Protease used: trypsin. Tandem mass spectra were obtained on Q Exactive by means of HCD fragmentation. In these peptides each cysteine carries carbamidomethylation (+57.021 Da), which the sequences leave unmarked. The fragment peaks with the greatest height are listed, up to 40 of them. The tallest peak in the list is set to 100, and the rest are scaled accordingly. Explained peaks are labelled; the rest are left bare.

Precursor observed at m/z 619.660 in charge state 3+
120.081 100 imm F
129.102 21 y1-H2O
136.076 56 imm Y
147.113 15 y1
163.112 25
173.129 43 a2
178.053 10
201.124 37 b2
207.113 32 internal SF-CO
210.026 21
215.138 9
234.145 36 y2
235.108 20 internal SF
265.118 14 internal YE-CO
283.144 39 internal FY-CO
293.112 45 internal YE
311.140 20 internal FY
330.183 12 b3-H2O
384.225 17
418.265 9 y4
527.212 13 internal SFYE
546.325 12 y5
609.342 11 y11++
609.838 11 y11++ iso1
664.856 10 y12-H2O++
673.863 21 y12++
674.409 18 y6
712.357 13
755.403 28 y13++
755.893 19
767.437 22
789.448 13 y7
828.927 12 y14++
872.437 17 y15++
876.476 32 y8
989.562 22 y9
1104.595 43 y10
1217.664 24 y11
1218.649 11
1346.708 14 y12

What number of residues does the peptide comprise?
Number of residues: 16.

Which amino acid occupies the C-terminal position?
The residue is lysine (K).

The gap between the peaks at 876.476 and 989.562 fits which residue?
The spacing comes out at 113.086. That corresponds to leucine or isoleucine (L/I), residue mass 113.084.

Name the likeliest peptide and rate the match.
ISFYELDLSDKQALSK
Certainty: very high, 99%

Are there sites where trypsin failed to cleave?
Number missed: 1, directly after K11.